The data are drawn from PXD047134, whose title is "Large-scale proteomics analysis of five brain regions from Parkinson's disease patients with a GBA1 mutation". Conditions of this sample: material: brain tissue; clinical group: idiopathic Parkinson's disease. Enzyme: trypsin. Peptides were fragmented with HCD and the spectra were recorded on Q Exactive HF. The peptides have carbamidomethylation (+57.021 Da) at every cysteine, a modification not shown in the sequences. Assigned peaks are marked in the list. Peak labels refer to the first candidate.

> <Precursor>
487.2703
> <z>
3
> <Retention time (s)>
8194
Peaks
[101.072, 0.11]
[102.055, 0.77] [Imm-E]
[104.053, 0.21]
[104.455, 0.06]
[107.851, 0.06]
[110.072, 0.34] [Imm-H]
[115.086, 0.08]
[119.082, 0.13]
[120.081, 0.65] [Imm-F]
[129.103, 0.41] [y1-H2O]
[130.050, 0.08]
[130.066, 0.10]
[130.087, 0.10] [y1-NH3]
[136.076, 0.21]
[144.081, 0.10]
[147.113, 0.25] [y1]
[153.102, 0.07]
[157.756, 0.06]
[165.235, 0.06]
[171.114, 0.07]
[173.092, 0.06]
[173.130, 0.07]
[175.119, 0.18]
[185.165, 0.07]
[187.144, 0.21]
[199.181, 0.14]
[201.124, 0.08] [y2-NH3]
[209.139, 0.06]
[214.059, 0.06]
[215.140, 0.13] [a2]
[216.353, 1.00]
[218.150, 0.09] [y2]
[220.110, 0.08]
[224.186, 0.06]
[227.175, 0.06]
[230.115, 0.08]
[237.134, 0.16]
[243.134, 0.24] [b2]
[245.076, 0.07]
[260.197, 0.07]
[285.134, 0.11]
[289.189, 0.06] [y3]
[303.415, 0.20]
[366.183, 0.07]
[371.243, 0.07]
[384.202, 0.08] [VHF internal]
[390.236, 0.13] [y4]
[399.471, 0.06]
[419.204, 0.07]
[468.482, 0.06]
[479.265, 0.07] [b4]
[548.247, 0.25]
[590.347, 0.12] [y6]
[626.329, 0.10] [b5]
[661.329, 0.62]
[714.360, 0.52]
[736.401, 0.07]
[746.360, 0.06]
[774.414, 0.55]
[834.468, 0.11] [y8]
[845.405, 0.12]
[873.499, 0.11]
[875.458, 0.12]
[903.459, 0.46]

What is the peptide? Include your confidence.
IEVHFPFTVTAAK
Confidence in the match: 99%
Close rivals: none found

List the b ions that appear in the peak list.
b2, b4 and b5.

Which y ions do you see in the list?
y1, y2, y3, y4, y6 and y8.